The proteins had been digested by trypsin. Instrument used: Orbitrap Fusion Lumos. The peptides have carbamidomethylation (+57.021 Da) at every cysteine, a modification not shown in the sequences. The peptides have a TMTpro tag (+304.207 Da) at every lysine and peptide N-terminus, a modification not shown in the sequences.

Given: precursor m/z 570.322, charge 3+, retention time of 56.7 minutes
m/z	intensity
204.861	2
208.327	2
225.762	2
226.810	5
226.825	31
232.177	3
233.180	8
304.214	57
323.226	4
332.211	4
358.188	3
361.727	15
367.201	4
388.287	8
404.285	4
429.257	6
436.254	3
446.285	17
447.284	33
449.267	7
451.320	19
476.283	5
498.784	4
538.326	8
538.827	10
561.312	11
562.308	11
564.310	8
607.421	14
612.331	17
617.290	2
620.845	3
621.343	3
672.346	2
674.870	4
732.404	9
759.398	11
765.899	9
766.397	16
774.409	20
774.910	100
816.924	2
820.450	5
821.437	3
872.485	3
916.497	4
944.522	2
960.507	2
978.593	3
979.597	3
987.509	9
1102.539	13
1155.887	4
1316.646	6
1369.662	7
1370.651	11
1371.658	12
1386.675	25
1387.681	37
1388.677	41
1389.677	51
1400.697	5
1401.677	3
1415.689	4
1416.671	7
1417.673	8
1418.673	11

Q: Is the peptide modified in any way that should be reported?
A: No, nothing to report.

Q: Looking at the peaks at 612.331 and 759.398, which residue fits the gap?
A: With a residue mass of 147.068, phenylalanine (F) matches the gap of 147.067.

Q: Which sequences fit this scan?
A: {"GSYFLDDKR": 0.99}

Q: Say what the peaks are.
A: 607.42 -> y2 | 304.21 -> y2^2 | 361.73 -> y3^2 | 449.27 -> b2 | 612.33 -> b3 | 759.40 -> b4 | 872.49 -> b5 | 987.51 -> b6 | 1102.54 -> b7 | 820.45 -> y4-NH3

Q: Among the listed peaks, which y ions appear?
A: y2 and y3.

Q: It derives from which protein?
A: Biopolymer transporter ExbD (Bd0418, Q6MQP2), residues 97 to 105.

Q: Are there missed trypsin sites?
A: Cleavage did not occur after K8; the total is 1.